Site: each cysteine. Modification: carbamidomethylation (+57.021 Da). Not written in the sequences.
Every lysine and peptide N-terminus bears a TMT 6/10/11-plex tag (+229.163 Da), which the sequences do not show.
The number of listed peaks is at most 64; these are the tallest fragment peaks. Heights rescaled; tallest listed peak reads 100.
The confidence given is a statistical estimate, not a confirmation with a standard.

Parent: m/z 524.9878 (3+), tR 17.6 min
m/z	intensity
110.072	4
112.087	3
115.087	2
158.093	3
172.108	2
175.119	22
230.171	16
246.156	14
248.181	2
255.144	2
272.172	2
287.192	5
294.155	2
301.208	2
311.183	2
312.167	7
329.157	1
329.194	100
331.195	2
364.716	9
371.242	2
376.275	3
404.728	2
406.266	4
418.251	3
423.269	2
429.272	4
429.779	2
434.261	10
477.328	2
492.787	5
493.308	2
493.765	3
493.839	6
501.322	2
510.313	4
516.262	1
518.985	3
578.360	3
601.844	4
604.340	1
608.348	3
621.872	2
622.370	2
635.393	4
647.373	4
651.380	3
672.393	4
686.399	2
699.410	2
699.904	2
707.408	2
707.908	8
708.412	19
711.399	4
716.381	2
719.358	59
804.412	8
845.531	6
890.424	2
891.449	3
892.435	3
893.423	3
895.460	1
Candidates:
1) TSPGRPLGTTK, 0.90
Mods: only the fixed ones
Theoretical neutral mass: 1571.9401 Da
Bonds covered: 7 of 10
Protein match: Similar to human chromosome 5 open reading frame 24 (C17h5orf24, M0R469)
Residues: 121-131
Taxon: Rattus norvegicus
Observed mass: 1571.942 Da
Order not shown by the fragments: P3-G4, P6-L7, G8-T9
Labelled peaks:
| m/z | ion |
|---|---|
| 112.09 | R-NH3 immonium |
| 230.17 | cleaved tag |
| 364.72 | b(5)++ |
| 376.28 | y(1) |
| 404.73 | b(6)-NH3++ |
| 418.25 | b(2) |
| 423.27 | y(6)++ |
| 477.33 | y(2) |
| 501.32 | y(7)++ |
| 518.99 | p-H2O+++ |
| 621.87 | y(10)++ |
| 622.37 | y(10)++ 13C |
| 635.39 | y(4) |
| 711.40 | b(5)-NH3 |
| 845.53 | y(6) |

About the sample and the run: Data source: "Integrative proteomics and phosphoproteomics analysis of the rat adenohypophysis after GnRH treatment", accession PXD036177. Derived from Rattus norvegicus. Sample details: material: adenohypophysis; multiplexed conditions: negative control and GnRH (gonadorelin) treated. Protein digestion was performed with trypsin. Measured on Q Exactive HF (HCD).